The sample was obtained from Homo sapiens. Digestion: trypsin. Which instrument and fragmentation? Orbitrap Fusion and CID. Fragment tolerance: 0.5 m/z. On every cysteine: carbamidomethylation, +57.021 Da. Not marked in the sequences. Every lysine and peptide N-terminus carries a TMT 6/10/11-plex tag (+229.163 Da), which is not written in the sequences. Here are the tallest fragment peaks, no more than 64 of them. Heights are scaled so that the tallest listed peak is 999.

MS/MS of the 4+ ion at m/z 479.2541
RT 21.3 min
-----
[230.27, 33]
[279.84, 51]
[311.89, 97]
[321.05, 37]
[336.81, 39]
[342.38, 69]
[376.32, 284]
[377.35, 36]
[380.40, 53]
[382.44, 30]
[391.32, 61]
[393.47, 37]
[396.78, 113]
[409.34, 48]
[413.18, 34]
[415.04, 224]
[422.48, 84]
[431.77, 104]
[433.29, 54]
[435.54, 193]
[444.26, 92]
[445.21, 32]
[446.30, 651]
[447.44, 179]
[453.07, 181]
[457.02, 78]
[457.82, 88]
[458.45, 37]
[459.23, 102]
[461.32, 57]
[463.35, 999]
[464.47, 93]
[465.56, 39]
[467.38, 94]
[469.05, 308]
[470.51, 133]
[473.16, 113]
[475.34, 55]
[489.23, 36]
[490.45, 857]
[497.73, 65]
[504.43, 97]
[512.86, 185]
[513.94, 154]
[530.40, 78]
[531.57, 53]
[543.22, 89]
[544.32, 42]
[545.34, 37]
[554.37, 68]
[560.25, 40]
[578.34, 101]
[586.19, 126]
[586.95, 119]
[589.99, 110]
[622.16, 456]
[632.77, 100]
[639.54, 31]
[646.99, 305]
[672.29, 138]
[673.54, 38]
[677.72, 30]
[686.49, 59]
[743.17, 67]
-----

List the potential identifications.
TDPEAFHQHM(ox)VK
Confidence in the match: very strong, 99%

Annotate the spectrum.
311.89 (y3²⁺) | 376.32 (y1) | 377.35 (y1 isotope) | 415.04 (y8³⁺) | 431.77 (b9³⁺) | 444.26 (y5²⁺) | 446.30 (b2) | 447.44 (b2 isotope) | 475.34 (y2) | 490.45 (y10³⁺) | 512.86 (y6²⁺) | 543.22 (b3) | 544.32 (b3 isotope) | 578.34 (b8²⁺) | 586.19 (y7²⁺) | 622.16 (y8²⁺ or y3) | 646.99 (b9²⁺) | 672.29 (b4) | 686.49 (y9²⁺)

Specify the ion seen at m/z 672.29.
m/z 672.29 is labelled b4, which refers to the first 4 residues (TDPE), charge 1+.

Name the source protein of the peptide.
NBAS subunit of NRZ tethering complex (NBAS, A2RRP1), residues 1734 to 1745.

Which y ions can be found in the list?
y1, y2, y3, y5, y6, y7, y8, y9 and y10.

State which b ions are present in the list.
b2, b3, b4, b8 and b9.